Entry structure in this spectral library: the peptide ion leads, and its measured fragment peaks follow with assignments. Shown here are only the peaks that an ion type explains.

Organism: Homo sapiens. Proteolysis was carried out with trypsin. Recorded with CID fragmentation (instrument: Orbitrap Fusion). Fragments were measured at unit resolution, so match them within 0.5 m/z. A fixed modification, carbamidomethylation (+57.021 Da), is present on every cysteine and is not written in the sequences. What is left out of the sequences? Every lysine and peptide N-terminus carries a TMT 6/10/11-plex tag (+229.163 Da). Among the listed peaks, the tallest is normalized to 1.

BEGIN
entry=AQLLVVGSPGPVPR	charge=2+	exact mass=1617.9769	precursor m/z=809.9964
                Mass    RelativeIntensity           annotation
--------------------------------------------------------------
              429.33                 0.33                   b2
              514.28                 0.14                   a3
              542.31                 0.46                   b3
              622.30                 0.33                   y6
              638.21                 0.15               b4-NH3
              655.37                 0.78                   b4
              709.21                 0.22                   y7
              754.49                 0.83                   b5
              766.28                 1.00                   y8
              801.07                 0.81              p-H2O++
              853.35                 0.41                   b6
              865.26                 0.54                   y9
              866.33                 0.20           y9 isotope
              910.44                 0.26                   b7
              964.32                 0.69                  y10
              979.39                 0.13               b8-H2O
              997.35                 0.35                   b8
             1190.36                 0.26                  y12
             1318.53                 0.20                  y13
END
Reliability: 99%

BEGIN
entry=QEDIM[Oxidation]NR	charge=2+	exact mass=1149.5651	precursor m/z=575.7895
                Mass    RelativeIntensity           annotation
--------------------------------------------------------------
              487.27                 0.08                   b2
              549.23                 0.36                   y4
              550.32                 0.07           y4 isotope
              567.00                 1.00              p-H2O++
              602.34                 0.55                   b3
END
Reliability: 99%